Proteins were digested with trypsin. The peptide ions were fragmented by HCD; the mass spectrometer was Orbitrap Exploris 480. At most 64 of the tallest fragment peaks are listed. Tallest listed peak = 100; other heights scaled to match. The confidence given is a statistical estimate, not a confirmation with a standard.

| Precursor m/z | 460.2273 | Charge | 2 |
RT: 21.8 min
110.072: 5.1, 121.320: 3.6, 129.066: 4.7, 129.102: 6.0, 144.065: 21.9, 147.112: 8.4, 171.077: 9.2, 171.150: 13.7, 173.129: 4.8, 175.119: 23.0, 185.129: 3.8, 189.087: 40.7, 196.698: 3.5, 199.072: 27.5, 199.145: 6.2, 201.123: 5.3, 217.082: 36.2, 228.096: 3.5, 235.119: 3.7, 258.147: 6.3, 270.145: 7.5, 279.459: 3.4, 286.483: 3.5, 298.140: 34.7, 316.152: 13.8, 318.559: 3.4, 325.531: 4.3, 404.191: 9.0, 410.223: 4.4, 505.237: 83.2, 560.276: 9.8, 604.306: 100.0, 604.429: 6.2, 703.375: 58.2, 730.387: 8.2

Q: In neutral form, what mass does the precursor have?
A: That works out to 918.440 Da: (m/z − 1.00728) × 2.

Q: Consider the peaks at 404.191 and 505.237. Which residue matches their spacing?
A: Gap of 101.046 observed, consistent with residue mass 101.048 for threonine (T).

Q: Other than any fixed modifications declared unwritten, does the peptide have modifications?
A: No, nothing to report.

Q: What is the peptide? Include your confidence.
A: DTVVTNDR (0.99)

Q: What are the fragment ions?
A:
m/z 171.15: int. VV-CO
m/z 173.13: int. TV-CO
m/z 175.12: y1
m/z 189.09: a2
m/z 199.07: b2-H2O
m/z 199.15: int. VV
m/z 201.12: int. TV
m/z 217.08: b2
m/z 298.14: b3-H2O
m/z 316.15: b3
m/z 404.19: y3
m/z 505.24: y4
m/z 604.31: y5
m/z 703.38: y6

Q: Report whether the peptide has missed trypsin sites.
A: None were missed.

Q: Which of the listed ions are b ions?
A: b2 and b3.

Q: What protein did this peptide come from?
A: Putative alpha-L-fucosidase (RvY_02084-1, A0A1D1UT51, Ramazzottius varieornatus), residues 251 to 258 (other genes whose proteins hold it: 4).

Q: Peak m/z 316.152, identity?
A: It is b3 at m/z 316.152: the first 3 residues (DTV), charge 1+.